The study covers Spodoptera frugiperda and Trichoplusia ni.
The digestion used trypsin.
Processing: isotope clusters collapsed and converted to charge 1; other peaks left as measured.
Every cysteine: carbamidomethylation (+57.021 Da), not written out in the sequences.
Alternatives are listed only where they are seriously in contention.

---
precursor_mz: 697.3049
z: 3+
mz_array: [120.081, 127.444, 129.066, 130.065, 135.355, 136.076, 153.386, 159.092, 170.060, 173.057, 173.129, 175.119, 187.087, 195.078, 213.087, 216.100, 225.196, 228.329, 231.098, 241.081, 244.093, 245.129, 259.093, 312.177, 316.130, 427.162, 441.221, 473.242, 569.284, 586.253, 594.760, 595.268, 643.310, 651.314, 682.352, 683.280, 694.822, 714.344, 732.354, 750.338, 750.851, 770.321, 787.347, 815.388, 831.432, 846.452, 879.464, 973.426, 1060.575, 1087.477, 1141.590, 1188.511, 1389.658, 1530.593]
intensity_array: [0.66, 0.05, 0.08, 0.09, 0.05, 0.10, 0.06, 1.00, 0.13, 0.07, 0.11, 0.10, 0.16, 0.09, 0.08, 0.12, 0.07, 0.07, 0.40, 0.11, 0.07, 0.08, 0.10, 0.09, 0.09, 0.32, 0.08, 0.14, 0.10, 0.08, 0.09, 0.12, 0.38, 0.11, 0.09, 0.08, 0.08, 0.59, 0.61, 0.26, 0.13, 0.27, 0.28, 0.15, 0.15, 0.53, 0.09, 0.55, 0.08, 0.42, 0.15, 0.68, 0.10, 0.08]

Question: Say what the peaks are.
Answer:
| m/z | ion |
|---|---|
| 159.09 | imm W |
| 1188.51 | y(8) |
| 973.43 | y(6) |
| 1087.48 | y(7) |
| 231.10 | a(2) |
| 427.16 | b(3)-H2O |
| 787.35 | y(5) |
| 770.32 | y(5)-NH3 |
| 750.34 | y(11)-NH3 2+ |
| 216.10 | int QS |
| 651.31 | y(9) 2+ |
| 241.08 | b(2)-H2O |
| 569.28 | y(4) |
| 175.12 | y(1) |
| 259.09 | b(2) |
| 594.76 | y(8) 2+ |
| 312.18 | y(2) |
| 316.13 | int EW |
| 586.25 | y(8)-NH3 2+ |
| 694.82 | y(10) 2+ |
| 441.22 | y(3) |

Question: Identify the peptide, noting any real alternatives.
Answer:
1) EEWEQSITNWW(diox)QEHR 90%

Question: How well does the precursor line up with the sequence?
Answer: The calculated value is m/z 697.3048, and the resulting error is +0.1 ppm.